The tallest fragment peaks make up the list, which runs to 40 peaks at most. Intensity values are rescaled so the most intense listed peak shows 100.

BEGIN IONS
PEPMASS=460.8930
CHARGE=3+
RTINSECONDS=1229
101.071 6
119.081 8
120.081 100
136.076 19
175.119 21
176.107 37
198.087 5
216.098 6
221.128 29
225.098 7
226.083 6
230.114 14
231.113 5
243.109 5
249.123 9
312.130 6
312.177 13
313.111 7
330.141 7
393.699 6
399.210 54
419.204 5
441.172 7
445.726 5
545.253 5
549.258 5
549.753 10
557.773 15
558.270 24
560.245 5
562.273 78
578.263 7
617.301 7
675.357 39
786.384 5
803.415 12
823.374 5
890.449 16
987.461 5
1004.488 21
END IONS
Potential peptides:
1) FTQNSQLYSHR (confidence 99%)
Modified residues: none
Molecular formula: C60H89N19O19
Precursor error: -0.8 ppm
Matched intensity: 84%
Order not fixed by the main ion series: none
Assignments: 175.119 -> y1 +R | 312.177 -> y2 +H | 399.210 -> y3 +S | 562.273 -> y4 +Y | 675.357 -> y5 +L | 803.415 -> y6 +Q | 890.449 -> y7 +S | 445.726 -> y7^2 | 1004.488 -> y8 +N | 617.301 -> y10^2 +TQ | 249.123 -> b2 +FT | 786.384 -> y6-17 | 393.699 -> y6-17^2 | 987.461 -> y8-17 | 557.773 -> y9-18^2 | 558.270 -> y9-17^2 | 231.113 -> b2-18 | 560.245 -> b5-18 | 221.128 -> a2 | 198.087 -> internal-SQ-18 | 216.098 -> internal-SQ | 225.098 -> internal-SH | 230.114 -> internal-TQ | 243.109 -> internal-QN | 312.130 -> internal-QNS-18 | 330.141 -> internal-QNS | 101.071 -> imm. Q | 120.081 -> imm. F | 136.076 -> imm. Y

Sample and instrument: Recorded for this sample: run type: standard. The technique used to fragment the peptides was HCD. No biological sample was used; the peptides were synthesised.